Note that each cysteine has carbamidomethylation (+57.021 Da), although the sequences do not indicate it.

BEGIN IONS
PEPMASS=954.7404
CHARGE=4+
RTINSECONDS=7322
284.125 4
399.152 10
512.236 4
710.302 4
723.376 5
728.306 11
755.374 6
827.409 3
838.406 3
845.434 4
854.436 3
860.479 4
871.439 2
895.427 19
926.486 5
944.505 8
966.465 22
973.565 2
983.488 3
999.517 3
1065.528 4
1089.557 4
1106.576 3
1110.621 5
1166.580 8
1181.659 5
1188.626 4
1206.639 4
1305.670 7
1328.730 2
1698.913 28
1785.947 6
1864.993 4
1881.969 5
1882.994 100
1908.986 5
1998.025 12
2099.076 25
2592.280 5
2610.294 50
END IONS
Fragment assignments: 1882.994 y_18, 2610.294 y_25, 1698.913 y_16, 2099.076 y_20, 1998.025 y_19, 399.152 PADD internal, 944.505 b_10, 1785.947 y_17, 1181.659 y_11, 1110.621 y_10, 2592.280 y_25-H2O, 926.486 b_10-H2O, 1188.626 b_12-H2O, 1864.993 y_18-H2O, 1206.639 b_12, 860.479 y_8, 845.434 b_9, 284.125 PAD internal, 512.236 PADDL internal, 1089.557 b_11-H2O, 1106.576 y_21^2, 999.517 y_19^2, 973.565 y_9, 1328.730 y_12
Call: TGSITSVQAVYVPADDLTDPSPATTFAHLDATVVLSR
Probability correct: 0.90
Modified residues: none | Theoretical neutral mass: 3814.9265 Da | Backbone bonds with an ion: 14 of 36 | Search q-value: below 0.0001 | Observed mass: 3814.932 Da | Order taken from the database: T1-A9, Y11-V12, P13-D16, P22-T25, D30-R37

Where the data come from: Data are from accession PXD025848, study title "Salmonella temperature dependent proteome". Sample species: Salmonella enterica subsp. enterica serovar Typhimurium str. 14028S. Sample conditions: strain: 14028s (NCTC 12023); genotype: wild type; material: whole cell lysate; treatment: growth temperature 20 °C; medium: LB medium. The sample was digested using trypsin. Spectra were acquired on Q Exactive.